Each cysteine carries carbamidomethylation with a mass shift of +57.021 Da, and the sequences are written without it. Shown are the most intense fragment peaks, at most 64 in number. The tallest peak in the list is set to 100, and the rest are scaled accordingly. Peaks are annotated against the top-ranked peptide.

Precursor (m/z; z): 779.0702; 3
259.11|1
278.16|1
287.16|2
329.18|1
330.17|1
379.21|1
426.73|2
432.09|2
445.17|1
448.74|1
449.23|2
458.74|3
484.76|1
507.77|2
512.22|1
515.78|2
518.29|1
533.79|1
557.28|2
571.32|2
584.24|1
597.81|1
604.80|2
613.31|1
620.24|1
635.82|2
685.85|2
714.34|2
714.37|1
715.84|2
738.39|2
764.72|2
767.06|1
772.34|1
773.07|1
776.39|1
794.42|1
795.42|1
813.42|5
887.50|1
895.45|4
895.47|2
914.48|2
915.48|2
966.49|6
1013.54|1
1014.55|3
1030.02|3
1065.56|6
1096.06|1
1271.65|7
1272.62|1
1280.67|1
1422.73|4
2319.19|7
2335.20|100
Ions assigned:
278.16: y2
379.21: y3
794.42: y7
895.45: y8
966.49: y9
1065.56: y10
597.81: y11²⁺
613.31: b5
714.34: b6
813.42: b7
914.48: b8
1013.54: b9
635.82: b11²⁺
776.39: y7-H2O
795.42: b7-H2O
448.74: b8-H2O²⁺
449.23: b8-NH3²⁺
1422.73: b13-H2O
773.07: p-H2O³⁺
2335.20: p
915.48: b8 13C
Candidate: INRNDTVTVQEVATGKTETMK, very high
Chemical formula: C96H167N29O36S
Mass error: +1.6 ppm
Explained intensity: 68%
Bond coverage: 12 of 20
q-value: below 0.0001
Protein match: Protein translocase subunit SecA (secA, A0A1M5JL05)
Species: Flavobacterium johnsoniae
Observed mass: 2334.189 Da
Residues whose order the peaks leave open: I1-D5, G15-E18, M20-K21

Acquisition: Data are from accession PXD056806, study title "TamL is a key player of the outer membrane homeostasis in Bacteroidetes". Organism of origin: Flavobacterium johnsoniae. Cleaved with trypsin. Instrument for these spectra: timsTOF Pro.